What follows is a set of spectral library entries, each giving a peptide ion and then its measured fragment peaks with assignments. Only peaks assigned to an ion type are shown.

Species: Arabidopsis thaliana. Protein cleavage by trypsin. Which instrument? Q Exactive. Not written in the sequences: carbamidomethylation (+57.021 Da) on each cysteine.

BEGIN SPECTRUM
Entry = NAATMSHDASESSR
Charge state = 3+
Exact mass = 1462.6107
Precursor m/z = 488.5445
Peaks
104.053:13% <imm M>
110.072:34% <imm H>
158.092:100% <a2>
186.088:50% <b2>
225.098:14% <internal SH>
340.123:11% <internal SHD>
349.182:15% <y3>
444.694:38% <y8++>
553.727:45% <y10++>
565.259:40% <y5>
604.255:52% <y11++>
630.766:14% <y12-H2O++>
636.290:50% <y6>
639.769:44% <y12++>
751.317:60% <y7>
888.370:13% <y8>
975.411:61% <y9>
END SPECTRUM
Confidence: 99%

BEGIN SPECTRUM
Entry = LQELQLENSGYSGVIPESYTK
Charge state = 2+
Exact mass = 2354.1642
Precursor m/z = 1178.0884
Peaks
225.122:2% <b2-NH3>
242.149:18% <b2>
248.159:2% <y2>
353.180:3% <b3-H2O>
354.163:2% <b3-NH3>
371.190:25% <b3>
411.223:2% <y3>
466.261:2% <b4-H2O>
484.274:8% <b4>
498.255:9% <y4>
499.252:3% <internal QELQ>
595.310:4% <b5-NH3>
612.332:3% <b5>
627.297:2% <y5>
706.333:3% <y6-H2O>
724.349:100% <y6>
837.436:17% <y7>
993.517:6% <y9>
1080.552:7% <y10>
1300.630:7% <y12>
1387.683:3% <y13>
1501.711:11% <y14>
1630.754:10% <y15>
1743.833:9% <y16>
1871.897:3% <y17>
1984.996:3% <y18>
END SPECTRUM
Confidence: 99%

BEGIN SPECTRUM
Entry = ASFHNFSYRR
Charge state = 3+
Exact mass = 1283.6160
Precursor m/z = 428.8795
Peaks
110.072:33% <imm H>
112.087:6% <imm R-NH3>
120.081:59% <imm F>
131.082:20% <a2>
136.076:4% <imm Y>
157.109:2% <y1-H2O>
159.077:13% <b2>
175.119:24% <y1>
252.110:7% <internal HN>
257.140:3% <internal FH-CO>
285.135:12% <internal FH>
327.167:49% <y7+++>
354.155:4% <internal SFH-H2O>
364.696:9% <y5++>
372.167:4% <internal SFH>
376.190:25% <y8+++>
405.201:34% <y9+++>
413.203:4% <y6-NH3++>
421.718:52% <y6++>
422.875:3% <p-H2O+++>
423.207:4% <p-NH3+++>
477.258:2% <y3-NH3>
481.245:3% <y7-H2O++>
481.735:18% <y7-NH3++>
486.210:2% <internal SFHN>
490.247:100% <y7++>
555.268:4% <y8-NH3++>
563.781:49% <y8++>
598.293:4% <y9-H2O++>
598.787:8% <y9-NH3++>
607.298:47% <y9++>
711.358:5% <y5-NH3>
728.382:2% <y5>
825.401:8% <y6-NH3>
842.423:5% <y6>
END SPECTRUM
Confidence: 99%

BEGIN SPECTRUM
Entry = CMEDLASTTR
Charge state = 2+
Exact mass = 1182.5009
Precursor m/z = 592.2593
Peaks
84.045:2% <imm E-H2O>
86.097:17% <imm L/I>
102.055:3% <imm E>
104.053:2% <imm M>
133.043:22% <a1>
175.120:9% <y1>
261.088:3% <internal ME>
264.083:53% <a2>
276.167:2% <y2>
292.078:35% <b2>
376.118:3% <internal MED>
377.213:9% <y3>
403.111:2% <b3-H2O>
421.120:15% <b3>
464.247:31% <y4>
518.135:3% <b4-H2O>
535.283:50% <y5>
536.149:15% <b4>
583.254:10% <p-H2O++>
631.339:2% <y6-NH3>
648.366:42% <y6>
763.395:57% <y7>
874.426:9% <y8-H2O>
892.437:100% <y8>
1023.480:15% <y9>
END SPECTRUM
Confidence: 99%

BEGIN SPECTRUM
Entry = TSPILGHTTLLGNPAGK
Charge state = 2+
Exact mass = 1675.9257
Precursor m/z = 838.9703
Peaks
129.102:56% <y1-H2O>
204.134:16% <y2>
268.129:14% <b3-H2O>
372.224:61% <y4>
543.291:17% <y6>
639.866:16% <y13++>
744.928:100% <y15++>
870.511:18% <y9>
971.560:20% <y10>
1165.632:76% <y12>
1278.693:22% <y13>
END SPECTRUM
Confidence: 99%